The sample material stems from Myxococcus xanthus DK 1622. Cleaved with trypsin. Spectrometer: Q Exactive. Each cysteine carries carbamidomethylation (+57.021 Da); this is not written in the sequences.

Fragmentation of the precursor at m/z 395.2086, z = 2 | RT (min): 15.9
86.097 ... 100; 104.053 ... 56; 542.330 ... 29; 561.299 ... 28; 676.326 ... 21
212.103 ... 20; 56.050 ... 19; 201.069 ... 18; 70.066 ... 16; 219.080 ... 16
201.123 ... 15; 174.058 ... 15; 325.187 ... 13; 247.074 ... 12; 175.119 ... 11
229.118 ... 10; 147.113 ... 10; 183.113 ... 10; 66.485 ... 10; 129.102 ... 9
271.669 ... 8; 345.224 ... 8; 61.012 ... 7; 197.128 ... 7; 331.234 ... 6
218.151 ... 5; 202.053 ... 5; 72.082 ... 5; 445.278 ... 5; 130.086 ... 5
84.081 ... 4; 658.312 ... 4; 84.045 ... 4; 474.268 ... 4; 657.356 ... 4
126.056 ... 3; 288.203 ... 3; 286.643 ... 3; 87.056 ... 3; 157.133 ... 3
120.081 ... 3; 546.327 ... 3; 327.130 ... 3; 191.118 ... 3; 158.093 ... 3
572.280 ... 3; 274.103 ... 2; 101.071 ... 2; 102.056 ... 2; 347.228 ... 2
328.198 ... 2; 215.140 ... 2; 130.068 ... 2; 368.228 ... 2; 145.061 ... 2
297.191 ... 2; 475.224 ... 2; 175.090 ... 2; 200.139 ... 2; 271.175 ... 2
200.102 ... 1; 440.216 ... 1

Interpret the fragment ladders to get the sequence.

A neutral mass of 788.403 Da follows from the precursor at m/z 395.2086 with charge 2+.

y ladder, starting at 19.018 for water plus a proton, read from the C-terminus:
y1 175.119: +156.101 = R
y2 288.203: +113.084 = L/I
y3 345.224: +57.021 = G
y4 474.268: +129.044 = E
y5 561.299: +87.031 = S
y6 676.326: +115.027 = D
End of the y ladder to MH+: 113.08 = L/I

The match is LDSEGLR (calculated mass 788.403 Da). The mass differences alone cannot distinguish L from I.

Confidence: 0.98
Assignments: imm. E-H2O 84.045; imm. L/I 86.097; imm. E 102.056; y1-NH3 158.093; y1 175.119; a2 201.123; b2 229.118; y2-NH3 271.175; int(SEG) 274.103; y2 288.203; y3-NH3 328.198; y3 345.224; y4 474.268; y5 561.299; y6-H2O 658.312; y6 676.326